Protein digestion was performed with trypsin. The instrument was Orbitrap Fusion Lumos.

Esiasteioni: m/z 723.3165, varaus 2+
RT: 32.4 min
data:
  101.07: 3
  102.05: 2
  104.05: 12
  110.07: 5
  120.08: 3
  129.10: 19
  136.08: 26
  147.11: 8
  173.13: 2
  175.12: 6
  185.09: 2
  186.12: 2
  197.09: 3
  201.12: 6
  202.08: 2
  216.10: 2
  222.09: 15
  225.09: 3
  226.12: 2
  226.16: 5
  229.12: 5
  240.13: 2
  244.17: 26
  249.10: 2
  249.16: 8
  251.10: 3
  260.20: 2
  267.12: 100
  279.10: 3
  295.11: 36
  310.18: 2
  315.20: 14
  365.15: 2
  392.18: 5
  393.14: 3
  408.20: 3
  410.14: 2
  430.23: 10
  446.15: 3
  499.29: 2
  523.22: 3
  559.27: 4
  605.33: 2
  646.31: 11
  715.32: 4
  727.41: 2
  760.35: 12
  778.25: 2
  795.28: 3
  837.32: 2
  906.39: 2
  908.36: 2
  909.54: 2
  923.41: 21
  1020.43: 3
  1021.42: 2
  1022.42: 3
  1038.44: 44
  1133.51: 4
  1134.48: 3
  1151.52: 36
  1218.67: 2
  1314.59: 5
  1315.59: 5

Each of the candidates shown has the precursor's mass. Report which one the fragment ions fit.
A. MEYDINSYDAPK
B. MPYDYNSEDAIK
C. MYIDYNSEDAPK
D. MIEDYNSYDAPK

Pick C, MYIDYNSEDAPK.

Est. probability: 0.99
Explained peaks:
mz,ion
267.12,a2
1038.44,y9
295.11,b2
1151.52,y10
244.17,y2
136.08,immonium Y
923.41,y8
129.10,y1-H2O
315.20,y3
104.05,immonium M
760.35,y7
646.31,y6
430.23,y4
147.11,y1
201.12,int. ID-CO
1315.59,y11 isotope
226.16,y2-H2O
392.18,int. YID
229.12,int. ID
1314.59,y11
559.27,y5
1133.51,y10-H2O
279.10,int. DY
1020.43,y9-H2O
523.22,b4
251.10,int. DY-CO
446.15,int. NSED
393.14,int. DYN
408.20,b3
202.08,int. NS
906.39,y8-NH3
365.15,int. YNS
102.05,immonium E